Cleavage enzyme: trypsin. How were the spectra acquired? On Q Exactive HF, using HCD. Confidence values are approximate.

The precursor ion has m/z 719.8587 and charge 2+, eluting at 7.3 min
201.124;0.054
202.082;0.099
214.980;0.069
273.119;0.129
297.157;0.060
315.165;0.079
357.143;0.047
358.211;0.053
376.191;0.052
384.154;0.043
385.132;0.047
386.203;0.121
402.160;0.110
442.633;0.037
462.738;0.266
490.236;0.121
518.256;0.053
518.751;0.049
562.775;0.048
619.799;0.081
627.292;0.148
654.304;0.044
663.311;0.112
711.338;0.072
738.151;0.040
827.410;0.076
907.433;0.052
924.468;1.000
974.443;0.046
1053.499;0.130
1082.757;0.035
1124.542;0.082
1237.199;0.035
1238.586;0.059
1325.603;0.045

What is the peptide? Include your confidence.
#1 ISNAEPK(lac)HNSNR | 90%

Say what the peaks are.
y7 at 924.468, y7²⁺ at 462.738, y5 at 627.292, y8 at 1053.499, SNA internal at 273.119, b4 at 386.203, y4 at 490.236, y11²⁺ at 663.311, SNAE internal at 402.160, SN internal at 202.082, y9 at 1124.542, y10²⁺ at 619.799, b3 at 315.165, y6 at 827.410, p-NH3²⁺ at 711.338, b3-H2O at 297.157, y10 at 1238.586, b2 at 201.124, a4 at 358.211, y8-H2O²⁺ at 518.256, y3 at 376.191, y7-NH3 at 907.433, y8-NH3²⁺ at 518.751, y9²⁺ at 562.775, y11 at 1325.603, y11-H2O²⁺ at 654.304

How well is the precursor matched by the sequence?
Using the theoretical m/z of 719.8553, one obtains an error of +4.7 ppm.